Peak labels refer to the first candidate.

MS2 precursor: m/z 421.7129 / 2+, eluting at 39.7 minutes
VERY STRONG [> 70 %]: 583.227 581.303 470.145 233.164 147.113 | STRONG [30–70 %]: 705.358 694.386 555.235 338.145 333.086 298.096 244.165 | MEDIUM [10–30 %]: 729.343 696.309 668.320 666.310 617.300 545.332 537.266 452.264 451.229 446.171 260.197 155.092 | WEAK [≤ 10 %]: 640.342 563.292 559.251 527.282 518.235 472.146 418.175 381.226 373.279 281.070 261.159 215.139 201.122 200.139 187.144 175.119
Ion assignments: 147.113 [y1] | 260.197 [y2] | 373.279 [y3] | 545.332 [y5] | 705.358 [y6] | 298.096 [b2] | 470.145 [b4] | 583.227 [b5] | 696.309 [b6] | 555.235 [a5] | 668.320 [a6] | 333.086 [int. C(+57.02)GD] | 446.171 [int. C(+57.02)GDL]
Putative peptide: HC(+57.02)GDLLK
Assignment confidence: high, 99%
Modifications: carbamidomethylation on C2 | Formula: C35H59N11O11S | Calculated mass: 841.4116 Da | Precursor error: -0.4 ppm | Intensity explained: 52% | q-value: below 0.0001 | Precursor neutral mass: 841.411 Da | Residues the ladder does not order: G3-D4
Likely interfering peptide: FLEAHPK [z=2] - 244.165 [y2] | 261.159 [b2] | 381.226 [y3] | 452.264 [y4] | 581.303 [y5] | 694.386 [y6]

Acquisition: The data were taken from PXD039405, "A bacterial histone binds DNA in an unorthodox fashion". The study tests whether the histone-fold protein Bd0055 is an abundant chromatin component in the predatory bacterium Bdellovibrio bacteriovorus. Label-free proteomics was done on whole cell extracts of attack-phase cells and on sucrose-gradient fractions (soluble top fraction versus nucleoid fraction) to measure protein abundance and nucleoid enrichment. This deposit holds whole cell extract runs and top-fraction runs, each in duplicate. Sample conditions: organism: Bdellovibrio bacteriovorus; material: cells; extract: whole cell extract; method: Q Exactive, HCD, 120 min gradient. Enzyme used for proteolysis: trypsin. Precursor fragmentation: HCD.